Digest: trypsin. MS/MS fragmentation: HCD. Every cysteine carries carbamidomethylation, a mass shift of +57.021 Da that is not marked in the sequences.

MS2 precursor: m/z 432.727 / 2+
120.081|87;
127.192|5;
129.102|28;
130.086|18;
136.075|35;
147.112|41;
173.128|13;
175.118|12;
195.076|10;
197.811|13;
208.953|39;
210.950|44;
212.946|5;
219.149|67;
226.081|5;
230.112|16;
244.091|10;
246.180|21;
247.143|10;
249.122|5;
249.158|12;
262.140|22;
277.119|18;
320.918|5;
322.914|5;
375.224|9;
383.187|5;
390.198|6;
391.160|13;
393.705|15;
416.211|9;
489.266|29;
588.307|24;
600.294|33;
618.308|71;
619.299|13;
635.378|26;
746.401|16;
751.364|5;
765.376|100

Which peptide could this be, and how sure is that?
VFENLDK, probability 99%

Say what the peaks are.
Imm-F 120.081, y1-H2O 129.102, y1-NH3 130.086, y1 147.112, a2 219.149, int EN-H2O 226.081, int EN 244.091, b2 247.143, int FE-CO 249.122, y2 262.140, int FE 277.119, y3 375.224, y6 2+ 383.187, int FEN 391.160, y4 489.266, y5-H2O 600.294, y5 618.308, y6 765.376

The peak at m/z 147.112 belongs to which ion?
Ion: y1. m/z: 147.112. Corresponds to the last residue (K), charge 1+.